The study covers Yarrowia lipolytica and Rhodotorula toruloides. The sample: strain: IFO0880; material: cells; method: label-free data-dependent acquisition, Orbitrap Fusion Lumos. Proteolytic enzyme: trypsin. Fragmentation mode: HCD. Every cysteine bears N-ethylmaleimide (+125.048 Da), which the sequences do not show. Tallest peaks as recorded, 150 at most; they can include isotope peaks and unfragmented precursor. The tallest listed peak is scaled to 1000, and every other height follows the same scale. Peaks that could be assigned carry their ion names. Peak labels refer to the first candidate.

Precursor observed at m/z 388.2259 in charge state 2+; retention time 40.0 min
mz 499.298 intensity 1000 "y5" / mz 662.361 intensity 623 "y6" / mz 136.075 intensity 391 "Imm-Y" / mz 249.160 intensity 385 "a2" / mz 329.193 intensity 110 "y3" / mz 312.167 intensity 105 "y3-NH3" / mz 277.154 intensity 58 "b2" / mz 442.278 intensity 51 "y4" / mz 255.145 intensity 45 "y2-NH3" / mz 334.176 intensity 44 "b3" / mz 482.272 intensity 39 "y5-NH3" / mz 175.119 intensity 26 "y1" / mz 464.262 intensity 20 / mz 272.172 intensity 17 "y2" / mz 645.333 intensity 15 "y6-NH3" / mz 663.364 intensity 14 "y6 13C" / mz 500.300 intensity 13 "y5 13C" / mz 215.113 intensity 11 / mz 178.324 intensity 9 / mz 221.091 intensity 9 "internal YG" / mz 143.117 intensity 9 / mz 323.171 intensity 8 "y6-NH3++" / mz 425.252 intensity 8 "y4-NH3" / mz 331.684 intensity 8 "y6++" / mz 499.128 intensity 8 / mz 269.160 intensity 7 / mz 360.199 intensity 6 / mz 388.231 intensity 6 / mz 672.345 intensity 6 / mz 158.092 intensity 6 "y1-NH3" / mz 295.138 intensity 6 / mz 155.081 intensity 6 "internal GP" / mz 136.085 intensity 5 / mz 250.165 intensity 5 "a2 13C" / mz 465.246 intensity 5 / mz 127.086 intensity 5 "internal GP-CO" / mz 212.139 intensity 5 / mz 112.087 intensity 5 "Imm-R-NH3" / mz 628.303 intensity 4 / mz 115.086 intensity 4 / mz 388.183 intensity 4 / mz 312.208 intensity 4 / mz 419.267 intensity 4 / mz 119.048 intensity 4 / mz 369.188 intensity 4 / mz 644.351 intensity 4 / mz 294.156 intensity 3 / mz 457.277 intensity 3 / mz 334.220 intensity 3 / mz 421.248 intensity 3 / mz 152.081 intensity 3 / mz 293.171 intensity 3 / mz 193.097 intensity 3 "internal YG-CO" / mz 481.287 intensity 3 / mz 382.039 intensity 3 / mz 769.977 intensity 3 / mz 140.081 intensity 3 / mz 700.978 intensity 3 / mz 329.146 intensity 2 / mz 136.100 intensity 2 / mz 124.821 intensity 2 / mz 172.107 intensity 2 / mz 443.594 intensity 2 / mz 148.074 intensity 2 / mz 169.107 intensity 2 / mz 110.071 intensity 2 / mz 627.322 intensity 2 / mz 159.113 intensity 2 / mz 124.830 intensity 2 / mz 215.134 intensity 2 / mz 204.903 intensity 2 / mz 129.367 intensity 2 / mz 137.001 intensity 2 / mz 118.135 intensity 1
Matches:
1. IYGIGPR (99%)
Mods: none | Formula: C36H58N10O9 | Calculated monoisotopic mass: 774.4388 Da | Cleavages seen: 6 of 6 | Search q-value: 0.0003 | Protein: Elongation factor 1-gamma 1 (FGENESH: predicted gene_11.40, A0A0K3CL51) | Position in protein: 6-12 | Stretches of unproven order: none